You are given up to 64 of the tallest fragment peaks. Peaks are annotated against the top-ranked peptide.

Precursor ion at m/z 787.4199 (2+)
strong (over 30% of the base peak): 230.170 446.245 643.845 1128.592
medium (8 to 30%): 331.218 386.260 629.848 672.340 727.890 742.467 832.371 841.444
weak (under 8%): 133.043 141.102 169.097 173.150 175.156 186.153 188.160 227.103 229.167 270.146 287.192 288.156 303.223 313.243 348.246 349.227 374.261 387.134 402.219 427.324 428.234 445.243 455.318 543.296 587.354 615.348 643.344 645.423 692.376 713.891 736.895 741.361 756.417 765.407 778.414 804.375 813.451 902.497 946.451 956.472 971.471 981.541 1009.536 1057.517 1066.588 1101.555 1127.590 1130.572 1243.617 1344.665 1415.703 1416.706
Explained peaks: 288.156 is y3 | 742.467 is y5 | 902.497 is y6 | 1128.592 is y8 | 1243.617 is y9 | 331.218 is b1 | 446.245 is b2 | 543.296 is b3 | 672.340 is b4 | 832.371 is b5 | 643.845 is b7²⁺ | 692.376 is b8²⁺ | 727.890 is b9²⁺ | 270.146 is y3-H2O | 428.234 is b2-H2O | 303.223 is a1 | 804.375 is a5 | 778.414 is parent-H2O²⁺ | 141.102 is int(PA-CO) | 169.097 is int(PA) | 227.103 is int(PE) | 387.134 is int(PEC[Carbamidomethyl]) | 427.324 is int(PK[TMT6plex]-CO) | 455.318 is int(PK[TMT6plex]) | 615.348 is int(C[Carbamidomethyl]PK[TMT6plex]) | 841.444 is int(PEC[Carbamidomethyl]PK[TMT6plex]) | 133.043 is C(cam) immonium | 230.170 is whole tag
Sequences that fit:
- [TMT6plex]-TDPEC[Carbamidomethyl]PK[TMT6plex]PAT (confident, 99%)
PTMs: a TMT 6/10/11-plex tag on the N-terminus, carbamidomethylation on C5 and a TMT 6/10/11-plex tag on K7; Monoisotopic mass: 1572.8223 Da; Precursor mass error: +1.8 ppm; Bonds covered: 8 of 9; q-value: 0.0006; Protein: Complement C3 (C3, A0ABI8ASK7); Position in protein: 659-668; Measured neutral mass: 1572.825 Da; Residues the ladder does not order: P6-K7

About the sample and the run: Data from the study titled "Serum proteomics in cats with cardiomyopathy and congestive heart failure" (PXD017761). Sample species: Felis catus. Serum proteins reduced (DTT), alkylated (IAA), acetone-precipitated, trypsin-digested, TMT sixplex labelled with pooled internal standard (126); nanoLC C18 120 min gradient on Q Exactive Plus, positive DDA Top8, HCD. The sample: material: serum. Digestion protease: trypsin.